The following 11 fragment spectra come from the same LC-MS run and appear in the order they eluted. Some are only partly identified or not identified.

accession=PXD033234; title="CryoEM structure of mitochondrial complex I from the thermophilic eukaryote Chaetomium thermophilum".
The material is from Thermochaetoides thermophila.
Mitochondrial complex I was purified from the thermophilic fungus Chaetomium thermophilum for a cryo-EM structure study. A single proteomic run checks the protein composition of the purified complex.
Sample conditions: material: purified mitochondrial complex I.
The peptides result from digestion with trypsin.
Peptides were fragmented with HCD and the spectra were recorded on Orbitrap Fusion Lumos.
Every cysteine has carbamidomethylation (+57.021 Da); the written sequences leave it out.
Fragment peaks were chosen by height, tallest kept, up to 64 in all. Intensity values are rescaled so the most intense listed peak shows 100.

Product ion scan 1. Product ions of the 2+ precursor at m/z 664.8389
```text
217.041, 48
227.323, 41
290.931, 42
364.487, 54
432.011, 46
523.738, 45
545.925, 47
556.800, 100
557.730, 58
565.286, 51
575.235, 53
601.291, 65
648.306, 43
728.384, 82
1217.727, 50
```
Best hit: SELRDPAFTHR - low
Ions assigned: y9^2 = 556.800 | b5 = 601.291 | y6 = 728.384

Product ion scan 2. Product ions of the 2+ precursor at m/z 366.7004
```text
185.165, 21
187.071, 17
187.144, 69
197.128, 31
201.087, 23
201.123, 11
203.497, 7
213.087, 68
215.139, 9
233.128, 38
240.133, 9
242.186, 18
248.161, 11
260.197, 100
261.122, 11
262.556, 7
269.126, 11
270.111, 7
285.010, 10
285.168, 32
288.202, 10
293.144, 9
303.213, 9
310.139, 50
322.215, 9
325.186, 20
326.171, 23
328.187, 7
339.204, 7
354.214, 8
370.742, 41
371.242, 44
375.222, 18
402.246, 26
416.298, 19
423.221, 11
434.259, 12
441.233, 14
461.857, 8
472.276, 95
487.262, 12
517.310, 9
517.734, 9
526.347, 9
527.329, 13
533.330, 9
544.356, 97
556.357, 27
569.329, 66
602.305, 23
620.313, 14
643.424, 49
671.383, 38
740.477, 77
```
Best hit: not identified

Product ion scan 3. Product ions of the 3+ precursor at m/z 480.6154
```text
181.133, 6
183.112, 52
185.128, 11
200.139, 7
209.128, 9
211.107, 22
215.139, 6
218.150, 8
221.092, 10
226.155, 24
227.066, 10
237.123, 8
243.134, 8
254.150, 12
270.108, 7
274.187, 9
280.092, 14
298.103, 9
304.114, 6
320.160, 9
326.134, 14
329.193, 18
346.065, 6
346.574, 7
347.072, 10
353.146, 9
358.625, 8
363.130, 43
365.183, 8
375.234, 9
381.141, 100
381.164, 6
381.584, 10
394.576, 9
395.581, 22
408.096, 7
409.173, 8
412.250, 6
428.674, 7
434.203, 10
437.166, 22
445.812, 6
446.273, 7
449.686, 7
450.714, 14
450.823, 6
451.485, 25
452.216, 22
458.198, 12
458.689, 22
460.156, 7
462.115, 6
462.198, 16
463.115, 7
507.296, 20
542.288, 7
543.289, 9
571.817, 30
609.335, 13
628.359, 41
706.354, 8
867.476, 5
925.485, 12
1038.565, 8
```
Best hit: AIIEAAGRQQALAK - high
Error: -0.9 ppm
Ions assigned: b2 = 185.128 | y2-H2O = 200.139 | y2 = 218.150 | y10^2 = 507.296 | y11^2 = 571.817 | y12^2 = 628.359 | b10 = 1038.565

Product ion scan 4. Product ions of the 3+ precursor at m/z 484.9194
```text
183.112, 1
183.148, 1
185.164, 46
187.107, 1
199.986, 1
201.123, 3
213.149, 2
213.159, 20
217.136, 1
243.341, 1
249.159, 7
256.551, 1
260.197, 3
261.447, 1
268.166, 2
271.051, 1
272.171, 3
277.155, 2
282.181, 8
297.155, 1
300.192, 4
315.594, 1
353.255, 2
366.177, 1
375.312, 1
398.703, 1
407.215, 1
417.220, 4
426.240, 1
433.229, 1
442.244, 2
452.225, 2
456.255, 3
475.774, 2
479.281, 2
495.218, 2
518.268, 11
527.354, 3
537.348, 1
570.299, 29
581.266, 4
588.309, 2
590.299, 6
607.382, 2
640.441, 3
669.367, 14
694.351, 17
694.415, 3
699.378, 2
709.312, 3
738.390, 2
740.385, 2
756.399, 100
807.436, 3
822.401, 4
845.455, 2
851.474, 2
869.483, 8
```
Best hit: IDHEVDLLTGNAR - high
Error: -0.3 ppm
Ions assigned: a2 = 201.123 | b3 = 366.177 | y4 = 417.220 | b4 = 495.218 | y5 = 518.268 | b6 = 709.312 | b7 = 822.401

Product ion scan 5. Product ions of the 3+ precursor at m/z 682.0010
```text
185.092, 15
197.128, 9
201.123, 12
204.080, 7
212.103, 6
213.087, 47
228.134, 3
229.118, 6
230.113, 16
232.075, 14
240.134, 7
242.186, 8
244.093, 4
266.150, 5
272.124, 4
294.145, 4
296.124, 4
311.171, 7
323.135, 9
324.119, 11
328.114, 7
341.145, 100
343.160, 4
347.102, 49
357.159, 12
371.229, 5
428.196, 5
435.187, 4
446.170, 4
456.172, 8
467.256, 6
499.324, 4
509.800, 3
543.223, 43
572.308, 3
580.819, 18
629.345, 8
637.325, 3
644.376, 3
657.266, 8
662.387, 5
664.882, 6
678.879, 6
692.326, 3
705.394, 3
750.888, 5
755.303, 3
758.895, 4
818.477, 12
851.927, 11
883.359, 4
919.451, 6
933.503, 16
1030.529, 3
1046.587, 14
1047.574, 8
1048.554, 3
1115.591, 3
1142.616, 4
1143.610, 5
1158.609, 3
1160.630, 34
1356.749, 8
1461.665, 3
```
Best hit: no confident match

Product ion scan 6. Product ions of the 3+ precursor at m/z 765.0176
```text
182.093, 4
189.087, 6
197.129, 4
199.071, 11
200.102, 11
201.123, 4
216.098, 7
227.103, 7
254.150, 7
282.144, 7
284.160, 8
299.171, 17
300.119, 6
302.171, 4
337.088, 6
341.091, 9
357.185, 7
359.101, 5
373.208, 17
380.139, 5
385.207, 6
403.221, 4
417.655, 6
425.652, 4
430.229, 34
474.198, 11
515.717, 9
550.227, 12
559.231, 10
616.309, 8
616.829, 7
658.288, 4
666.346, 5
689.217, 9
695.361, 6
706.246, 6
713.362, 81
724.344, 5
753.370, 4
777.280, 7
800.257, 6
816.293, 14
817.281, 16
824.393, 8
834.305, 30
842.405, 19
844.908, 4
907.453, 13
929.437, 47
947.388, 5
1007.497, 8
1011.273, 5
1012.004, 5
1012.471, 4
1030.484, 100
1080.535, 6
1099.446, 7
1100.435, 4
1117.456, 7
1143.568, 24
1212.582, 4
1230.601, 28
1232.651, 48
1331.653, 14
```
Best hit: none found

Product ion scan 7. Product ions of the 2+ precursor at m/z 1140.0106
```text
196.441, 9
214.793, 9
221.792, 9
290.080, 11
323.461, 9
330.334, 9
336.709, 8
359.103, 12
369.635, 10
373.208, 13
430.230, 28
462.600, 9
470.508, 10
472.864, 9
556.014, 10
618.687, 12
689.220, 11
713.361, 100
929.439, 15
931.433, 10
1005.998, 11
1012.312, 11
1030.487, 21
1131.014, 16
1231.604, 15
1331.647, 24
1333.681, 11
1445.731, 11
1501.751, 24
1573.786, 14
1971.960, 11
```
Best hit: unassigned

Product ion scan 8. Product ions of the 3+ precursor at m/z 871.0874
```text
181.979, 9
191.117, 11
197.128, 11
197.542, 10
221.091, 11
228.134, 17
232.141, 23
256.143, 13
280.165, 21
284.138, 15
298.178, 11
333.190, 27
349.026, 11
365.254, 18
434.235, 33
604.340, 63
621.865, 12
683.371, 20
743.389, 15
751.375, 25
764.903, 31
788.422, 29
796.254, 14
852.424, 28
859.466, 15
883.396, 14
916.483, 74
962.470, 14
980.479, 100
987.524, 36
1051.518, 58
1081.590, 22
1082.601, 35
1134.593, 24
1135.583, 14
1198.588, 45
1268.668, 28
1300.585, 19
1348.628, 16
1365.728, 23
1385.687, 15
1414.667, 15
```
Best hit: unidentified

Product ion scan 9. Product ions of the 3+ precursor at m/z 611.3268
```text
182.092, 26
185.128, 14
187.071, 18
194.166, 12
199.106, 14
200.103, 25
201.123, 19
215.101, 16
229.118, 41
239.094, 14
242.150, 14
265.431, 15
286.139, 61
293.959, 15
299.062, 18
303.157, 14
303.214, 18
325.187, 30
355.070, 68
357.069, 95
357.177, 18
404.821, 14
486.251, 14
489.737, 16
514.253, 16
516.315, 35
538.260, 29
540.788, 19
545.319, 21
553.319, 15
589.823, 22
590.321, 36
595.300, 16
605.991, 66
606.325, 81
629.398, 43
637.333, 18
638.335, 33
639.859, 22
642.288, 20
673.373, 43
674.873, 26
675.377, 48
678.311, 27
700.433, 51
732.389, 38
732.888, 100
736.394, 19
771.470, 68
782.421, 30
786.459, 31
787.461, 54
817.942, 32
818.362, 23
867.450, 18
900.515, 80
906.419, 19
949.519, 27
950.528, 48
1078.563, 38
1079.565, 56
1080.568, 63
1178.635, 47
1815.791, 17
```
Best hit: unidentified

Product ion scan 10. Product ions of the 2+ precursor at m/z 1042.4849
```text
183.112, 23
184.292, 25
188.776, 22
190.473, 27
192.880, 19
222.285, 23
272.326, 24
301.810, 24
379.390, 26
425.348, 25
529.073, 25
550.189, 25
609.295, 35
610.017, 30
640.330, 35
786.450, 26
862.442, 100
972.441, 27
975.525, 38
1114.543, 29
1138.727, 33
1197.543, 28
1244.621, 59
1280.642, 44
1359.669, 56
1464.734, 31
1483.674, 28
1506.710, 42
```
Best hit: no reliable match

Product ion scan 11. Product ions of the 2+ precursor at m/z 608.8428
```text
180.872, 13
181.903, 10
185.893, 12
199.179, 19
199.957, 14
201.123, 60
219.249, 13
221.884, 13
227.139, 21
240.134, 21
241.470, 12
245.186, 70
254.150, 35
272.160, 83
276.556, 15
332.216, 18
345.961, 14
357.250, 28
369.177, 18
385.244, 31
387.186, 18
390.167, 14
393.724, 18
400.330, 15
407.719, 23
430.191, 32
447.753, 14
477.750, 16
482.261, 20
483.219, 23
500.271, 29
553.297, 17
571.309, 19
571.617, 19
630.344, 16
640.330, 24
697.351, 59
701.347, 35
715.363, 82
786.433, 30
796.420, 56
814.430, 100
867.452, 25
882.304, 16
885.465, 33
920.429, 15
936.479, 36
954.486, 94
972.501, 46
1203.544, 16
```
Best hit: no reliable match